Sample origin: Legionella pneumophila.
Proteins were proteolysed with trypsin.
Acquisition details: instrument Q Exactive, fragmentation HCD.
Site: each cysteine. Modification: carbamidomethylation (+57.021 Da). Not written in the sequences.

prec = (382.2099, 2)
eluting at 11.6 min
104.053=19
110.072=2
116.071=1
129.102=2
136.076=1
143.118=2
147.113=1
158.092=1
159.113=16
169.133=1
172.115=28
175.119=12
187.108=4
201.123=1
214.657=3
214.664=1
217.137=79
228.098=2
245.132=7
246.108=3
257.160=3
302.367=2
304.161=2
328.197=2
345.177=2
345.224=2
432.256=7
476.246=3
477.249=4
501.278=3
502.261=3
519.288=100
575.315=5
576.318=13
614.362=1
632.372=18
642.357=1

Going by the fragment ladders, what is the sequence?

Given a precursor m/z of 382.2099 and a charge of 2+, the neutral mass equals 762.405 Da.

y fragments, read from the C-terminus, starting with one water and one proton (19.018):
y1 175.119: +156.101 = R
y3 345.224: +170.105 = a gap consistent with A + V, or G + L/I
y4 432.256: +87.032 = S
y5 519.288: +87.032 = S
y6 632.372: +113.084 = L/I
How far from the last y ion to MH+? 131.04 = M

From these steps alone: MLSS[170.105]R. Leu and Ile weigh the same, so both are written L.

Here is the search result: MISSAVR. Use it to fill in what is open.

170.105 Da is AV, whose residues add up to 170.106.
Peptide mass: 762.406 Da (calculated).

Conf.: 0.99
Peaks accounted for:
y1 +R: 175.12
y3 +AV: 345.22
y4 +S: 432.26
y5 +S: 519.29
y6 +I: 632.37
b2 +MI: 245.13
y1-NH3: 158.09
y2-NH3: 257.16
y3-NH3: 328.20
y5-H2O: 501.28
y5-NH3: 502.26
y6-H2O: 614.36
a2: 217.14
internal IS: 201.12
internal SSA-H2O: 228.10
internal SSA: 246.11
internal SSAV: 345.18
imm(M): 104.05